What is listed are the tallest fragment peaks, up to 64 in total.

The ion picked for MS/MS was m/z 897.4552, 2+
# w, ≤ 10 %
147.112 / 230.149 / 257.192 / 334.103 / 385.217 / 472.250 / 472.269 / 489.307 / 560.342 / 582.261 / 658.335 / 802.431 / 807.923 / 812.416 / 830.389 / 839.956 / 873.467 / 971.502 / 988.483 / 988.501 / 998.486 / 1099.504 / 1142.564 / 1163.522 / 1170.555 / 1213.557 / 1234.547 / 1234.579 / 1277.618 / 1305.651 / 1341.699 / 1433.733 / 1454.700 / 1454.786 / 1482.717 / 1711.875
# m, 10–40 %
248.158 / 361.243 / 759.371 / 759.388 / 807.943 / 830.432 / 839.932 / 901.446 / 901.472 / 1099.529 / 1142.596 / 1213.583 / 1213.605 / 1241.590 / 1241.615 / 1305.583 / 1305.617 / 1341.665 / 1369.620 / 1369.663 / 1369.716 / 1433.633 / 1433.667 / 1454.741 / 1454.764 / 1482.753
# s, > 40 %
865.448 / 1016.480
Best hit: DLRSWTAADM[Oxidation]AAQITK, 99%
PTMs: oxidation on M10 | Formula: C76H124N22O26S | Precursor error: +10.1 ppm | Intensity explained: 62% | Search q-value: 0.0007
Marked peaks:
b9 1016.480
precursor-CH4SO++ 865.448
b13-CH4SO 1369.663
b8 901.446
y2 248.158
b12-CH4SO 1241.590
b7 830.432
y12-NH3 1305.617
b12 1305.583
y15++ 839.932
y3 361.243
b13 1433.633
b6 759.371
b10-CH4SO 1099.504
a9 988.483
a8 873.467
y4 489.307
y1 147.112
internal ADM[Oxidation] 334.103
b5 658.335
b14-CH4SO 1482.717
b3 385.217
b11-CH4SO 1170.555
b10++ 582.261
y2-H2O 230.149
y5 560.342
b10 1163.522
y4-NH3 472.269
b11 1234.547
b7-H2O 812.416
b9-H2O 998.486
b4 472.250
y10-CH4SO 971.502
y15-CH4SO++ 807.923

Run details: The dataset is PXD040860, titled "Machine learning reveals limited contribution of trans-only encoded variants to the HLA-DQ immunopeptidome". The analysed material came from Homo sapiens. Sample conditions: run type: fraction series; strain: IHW09060; material: HLA-homozygous B lymphoblastoid cells; medium: RPMI with 15% fetal bovine serum and sodium pyruvate; extract: HLA-DQ-bound peptides (SPVL3 antibody affinity eluate); fraction: RP-HPLC fraction 22. No enzymatic digestion preceded the measurement of these peptides. These spectra were measured on TripleTOF 5600.